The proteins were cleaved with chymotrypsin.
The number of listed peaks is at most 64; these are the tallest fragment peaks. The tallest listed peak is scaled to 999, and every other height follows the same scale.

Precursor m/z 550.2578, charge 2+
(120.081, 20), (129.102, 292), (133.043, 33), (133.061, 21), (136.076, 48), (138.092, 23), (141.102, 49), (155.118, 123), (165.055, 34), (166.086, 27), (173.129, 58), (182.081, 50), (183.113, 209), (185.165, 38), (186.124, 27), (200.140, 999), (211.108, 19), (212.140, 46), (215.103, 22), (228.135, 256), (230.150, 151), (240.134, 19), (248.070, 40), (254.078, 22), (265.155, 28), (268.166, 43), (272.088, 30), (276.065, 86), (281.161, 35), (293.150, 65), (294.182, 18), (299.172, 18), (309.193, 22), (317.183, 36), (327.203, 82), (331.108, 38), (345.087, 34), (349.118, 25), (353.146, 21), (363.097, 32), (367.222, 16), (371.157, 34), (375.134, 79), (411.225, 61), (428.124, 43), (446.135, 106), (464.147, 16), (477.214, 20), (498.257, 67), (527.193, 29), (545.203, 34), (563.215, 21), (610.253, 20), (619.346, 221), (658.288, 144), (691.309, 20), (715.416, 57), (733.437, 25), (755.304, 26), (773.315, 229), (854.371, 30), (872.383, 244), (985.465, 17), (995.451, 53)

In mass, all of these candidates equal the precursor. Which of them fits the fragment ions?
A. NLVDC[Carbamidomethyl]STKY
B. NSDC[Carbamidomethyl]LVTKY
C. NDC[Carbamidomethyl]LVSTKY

Answer: A, NLVDC[Carbamidomethyl]STKY.

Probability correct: 99%
Peak identities:
* 133.043 = imm(C(cam))
* 136.076 = imm(Y)
* 182.081 = y1
* 200.140 = a2
* 211.108 = b2-NH3
* 212.140 = int. TK-H2O
* 215.103 = int. VD
* 228.135 = b2
* 230.150 = int. TK
* 248.070 = int. C[Carbamidomethyl]S
* 276.065 = int. DC[Carbamidomethyl]
* 293.150 = y2-NH3
* 299.172 = int. STK-H2O
* 309.193 = b3-H2O
* 317.183 = int. STK
* 327.203 = b3
* 331.108 = int. C[Carbamidomethyl]ST-H2O
* 345.087 = int. DC[Carbamidomethyl]S-H2O
* 349.118 = int. C[Carbamidomethyl]ST
* 363.097 = int. DC[Carbamidomethyl]S
* 375.134 = int. VDC[Carbamidomethyl]
* 411.225 = y3
* 464.147 = int. DC[Carbamidomethyl]ST
* 477.214 = int. C[Carbamidomethyl]STK
* 498.257 = y4
* 658.288 = y5
* 755.304 = y6-H2O
* 773.315 = y6
* 854.371 = y7-H2O
* 872.383 = y7
* 985.465 = y8